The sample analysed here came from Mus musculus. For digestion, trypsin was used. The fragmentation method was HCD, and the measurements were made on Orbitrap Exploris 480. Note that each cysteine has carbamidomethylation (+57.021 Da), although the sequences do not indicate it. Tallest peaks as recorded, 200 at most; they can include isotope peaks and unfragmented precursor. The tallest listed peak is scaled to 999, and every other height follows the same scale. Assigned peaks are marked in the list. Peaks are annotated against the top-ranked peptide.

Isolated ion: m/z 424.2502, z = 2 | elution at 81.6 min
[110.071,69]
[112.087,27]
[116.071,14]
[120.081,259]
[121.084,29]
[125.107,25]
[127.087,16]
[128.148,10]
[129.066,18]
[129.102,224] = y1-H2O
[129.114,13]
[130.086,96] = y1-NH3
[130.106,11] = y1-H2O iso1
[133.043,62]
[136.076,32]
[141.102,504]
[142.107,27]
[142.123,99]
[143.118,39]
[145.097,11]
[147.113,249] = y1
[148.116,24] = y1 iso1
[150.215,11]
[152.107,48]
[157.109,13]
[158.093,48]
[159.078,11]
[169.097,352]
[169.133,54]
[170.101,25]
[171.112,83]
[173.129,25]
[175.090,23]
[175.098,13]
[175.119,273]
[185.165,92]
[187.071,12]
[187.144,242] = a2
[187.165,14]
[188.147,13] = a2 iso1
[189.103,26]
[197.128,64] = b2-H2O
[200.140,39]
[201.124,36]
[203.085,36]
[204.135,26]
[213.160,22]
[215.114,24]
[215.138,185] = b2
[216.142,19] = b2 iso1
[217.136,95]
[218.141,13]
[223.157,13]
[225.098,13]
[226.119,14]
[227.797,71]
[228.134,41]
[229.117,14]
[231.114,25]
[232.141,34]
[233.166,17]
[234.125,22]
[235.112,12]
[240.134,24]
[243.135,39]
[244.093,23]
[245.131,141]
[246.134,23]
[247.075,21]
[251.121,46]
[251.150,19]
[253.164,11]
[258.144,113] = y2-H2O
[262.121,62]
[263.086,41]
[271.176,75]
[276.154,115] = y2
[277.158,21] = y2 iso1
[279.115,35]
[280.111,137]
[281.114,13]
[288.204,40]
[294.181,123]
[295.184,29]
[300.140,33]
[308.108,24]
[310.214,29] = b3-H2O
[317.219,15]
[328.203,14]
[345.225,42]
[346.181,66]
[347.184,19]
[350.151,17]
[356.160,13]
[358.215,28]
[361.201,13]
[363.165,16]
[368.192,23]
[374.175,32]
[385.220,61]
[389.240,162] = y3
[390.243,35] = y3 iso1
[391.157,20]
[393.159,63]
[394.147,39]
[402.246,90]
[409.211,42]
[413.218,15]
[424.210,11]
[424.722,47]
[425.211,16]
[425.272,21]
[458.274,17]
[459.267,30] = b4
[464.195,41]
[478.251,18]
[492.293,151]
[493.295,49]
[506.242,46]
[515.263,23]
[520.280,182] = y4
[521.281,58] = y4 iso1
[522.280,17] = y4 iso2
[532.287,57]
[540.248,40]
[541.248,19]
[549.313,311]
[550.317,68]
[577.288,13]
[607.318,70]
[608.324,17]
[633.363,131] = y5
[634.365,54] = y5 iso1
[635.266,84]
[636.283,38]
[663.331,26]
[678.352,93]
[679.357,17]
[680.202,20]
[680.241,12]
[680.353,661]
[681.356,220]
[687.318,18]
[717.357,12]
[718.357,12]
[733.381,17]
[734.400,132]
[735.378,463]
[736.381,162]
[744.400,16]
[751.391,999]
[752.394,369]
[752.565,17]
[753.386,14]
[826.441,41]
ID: LTIMLEK (confident)
Mods: none
Elemental formula: C38H70N8O11S
Calculated mass: 846.4885 Da
Mass error: -3.1 ppm
Bonds covered: 5 of 6
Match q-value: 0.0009
From protein: 3'-5' exoribonuclease 1 (Eri1, Q7TMF2)
Protein's organism: Mus musculus
Order not shown by the fragments: L1-T2